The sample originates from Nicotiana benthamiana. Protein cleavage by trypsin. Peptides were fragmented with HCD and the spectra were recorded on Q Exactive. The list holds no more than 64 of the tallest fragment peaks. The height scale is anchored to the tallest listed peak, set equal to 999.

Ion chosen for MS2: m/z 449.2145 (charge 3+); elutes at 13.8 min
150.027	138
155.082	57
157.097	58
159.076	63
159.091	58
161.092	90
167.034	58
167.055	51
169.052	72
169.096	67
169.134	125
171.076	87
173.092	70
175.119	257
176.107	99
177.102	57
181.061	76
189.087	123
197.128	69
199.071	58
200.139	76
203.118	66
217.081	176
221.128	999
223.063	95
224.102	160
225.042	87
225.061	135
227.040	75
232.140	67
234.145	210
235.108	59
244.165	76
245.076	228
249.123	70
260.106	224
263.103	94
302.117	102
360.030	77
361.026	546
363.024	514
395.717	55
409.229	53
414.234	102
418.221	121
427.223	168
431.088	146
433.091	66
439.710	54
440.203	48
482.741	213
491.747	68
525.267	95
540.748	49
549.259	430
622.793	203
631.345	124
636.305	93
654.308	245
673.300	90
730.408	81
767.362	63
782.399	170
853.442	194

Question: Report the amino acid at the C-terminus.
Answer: K, lysine.

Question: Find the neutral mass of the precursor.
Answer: 1344.622 Da, obtained as 3 × (m/z − 1.00728).

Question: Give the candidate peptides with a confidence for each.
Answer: TFDEAKEQYSK (0.99)

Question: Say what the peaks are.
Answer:
mz,ion
221.128,a2
234.145,y2
249.123,b2
418.221,y7-H2O^2+
427.223,y7^2+
482.741,y8-H2O^2+
491.747,y8^2+
525.267,y4
540.748,y9-NH3^2+
549.259,y9^2+
622.793,y10^2+
636.305,y5-H2O
654.308,y5
782.399,y6
853.442,y7

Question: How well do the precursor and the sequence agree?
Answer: The error is +1.4 ppm, given a calculated m/z of 449.2139.